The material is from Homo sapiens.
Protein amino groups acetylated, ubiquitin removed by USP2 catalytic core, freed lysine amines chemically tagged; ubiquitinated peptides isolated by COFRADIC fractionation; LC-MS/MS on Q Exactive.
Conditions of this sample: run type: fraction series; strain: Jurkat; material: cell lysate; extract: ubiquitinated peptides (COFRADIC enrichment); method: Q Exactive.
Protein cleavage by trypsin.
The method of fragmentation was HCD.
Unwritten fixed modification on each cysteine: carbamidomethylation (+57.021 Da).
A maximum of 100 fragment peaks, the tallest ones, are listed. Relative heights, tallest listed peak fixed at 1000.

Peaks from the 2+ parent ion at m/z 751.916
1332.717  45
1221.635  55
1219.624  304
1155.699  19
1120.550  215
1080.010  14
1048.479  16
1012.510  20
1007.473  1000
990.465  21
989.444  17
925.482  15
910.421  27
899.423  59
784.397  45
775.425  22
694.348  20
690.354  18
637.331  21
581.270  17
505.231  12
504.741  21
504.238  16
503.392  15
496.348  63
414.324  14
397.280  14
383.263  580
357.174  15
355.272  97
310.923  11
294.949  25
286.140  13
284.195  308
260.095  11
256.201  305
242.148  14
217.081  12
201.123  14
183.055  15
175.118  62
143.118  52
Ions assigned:
y1	175.12
y5	581.27
y6	694.35
y8	910.42
y9	1007.47
y9 2+	504.24
y10	1120.55
y11	1219.62
y12	1332.72
b2	284.20
b3	383.26
b4	496.35
a1	143.12
a2	256.20
a3	355.27
int(SE)	217.08
Likeliest peptide: (ac)-KLVIPSELGYGER - 0.90 / K(ac)LVIPSELGYGER - 0.05
Cleavages seen: 8 of 12; Protein match: Peptidyl-prolyl cis-trans isomerase FKBP2 (FKBP2, P26885); Species: Homo sapiens; Observed mass: 1501.817 Da